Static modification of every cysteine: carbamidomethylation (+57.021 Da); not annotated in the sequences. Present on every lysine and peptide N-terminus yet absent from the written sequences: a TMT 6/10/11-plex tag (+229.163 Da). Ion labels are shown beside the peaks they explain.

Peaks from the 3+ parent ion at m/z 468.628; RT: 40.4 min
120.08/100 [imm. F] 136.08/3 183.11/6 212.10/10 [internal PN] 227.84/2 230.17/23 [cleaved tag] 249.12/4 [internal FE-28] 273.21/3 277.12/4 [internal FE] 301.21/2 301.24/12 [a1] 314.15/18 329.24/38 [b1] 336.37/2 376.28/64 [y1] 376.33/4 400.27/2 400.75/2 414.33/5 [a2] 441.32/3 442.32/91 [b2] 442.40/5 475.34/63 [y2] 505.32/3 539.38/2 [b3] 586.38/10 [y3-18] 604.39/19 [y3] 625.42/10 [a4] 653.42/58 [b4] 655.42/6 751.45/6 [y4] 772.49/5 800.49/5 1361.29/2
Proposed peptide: VLPNFEVK - 99%
PTMs: only the fixed ones
Molecular formula: C61[13C]8H112N12[15N]2O16
Calculated mass: 1402.8590 Da
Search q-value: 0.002
Precursor neutral mass: 1402.862 Da
Cleavage: one end was not made by the enzyme

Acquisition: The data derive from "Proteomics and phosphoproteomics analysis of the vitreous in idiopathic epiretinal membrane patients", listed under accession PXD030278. Origin (species): Homo sapiens. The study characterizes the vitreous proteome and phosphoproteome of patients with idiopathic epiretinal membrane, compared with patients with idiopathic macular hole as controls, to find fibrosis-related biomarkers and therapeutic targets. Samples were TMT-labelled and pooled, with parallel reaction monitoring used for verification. Enzyme used for proteolysis: trypsin. Tandem mass spectra were obtained on Orbitrap Exploris 480 by means of HCD fragmentation.